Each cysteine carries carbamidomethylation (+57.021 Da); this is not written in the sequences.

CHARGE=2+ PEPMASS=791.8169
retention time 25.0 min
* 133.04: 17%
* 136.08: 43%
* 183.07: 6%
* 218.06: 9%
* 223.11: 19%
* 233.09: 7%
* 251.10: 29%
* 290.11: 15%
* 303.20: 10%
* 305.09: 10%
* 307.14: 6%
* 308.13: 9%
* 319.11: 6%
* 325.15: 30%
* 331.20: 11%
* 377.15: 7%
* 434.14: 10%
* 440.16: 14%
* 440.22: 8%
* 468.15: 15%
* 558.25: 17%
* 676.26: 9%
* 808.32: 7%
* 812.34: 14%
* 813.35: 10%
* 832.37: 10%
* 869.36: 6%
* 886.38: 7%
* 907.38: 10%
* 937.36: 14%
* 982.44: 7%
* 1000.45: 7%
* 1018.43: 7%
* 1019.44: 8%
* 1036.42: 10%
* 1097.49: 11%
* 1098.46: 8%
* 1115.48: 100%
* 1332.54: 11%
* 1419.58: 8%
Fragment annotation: y3+ +PSK at 331.20, y7+ at 808.32, y8+ +E at 937.36, y9+ +V at 1036.42, b2+ +CG at 218.06, b3+ +T at 319.11, b4+ +D at 434.14, y9-H2O+ at 1018.43, a1+ at 133.04
Interpretation: CGTDIVESCDDPSK (fairly high, 90%)
Modified residues: only the fixed ones; Calculated monoisotopic mass: 1581.6287 Da; Error: -6.0 ppm; Share of listed intensity explained: 16%; Backbone bonds with an ion: 7 of 13; Precursor neutral mass: 1581.619 Da

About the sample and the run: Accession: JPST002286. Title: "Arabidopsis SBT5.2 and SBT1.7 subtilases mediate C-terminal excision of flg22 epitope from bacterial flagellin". Peptides were generated by digestion with trypsin. How were the spectra acquired? On Q Exactive, using HCD.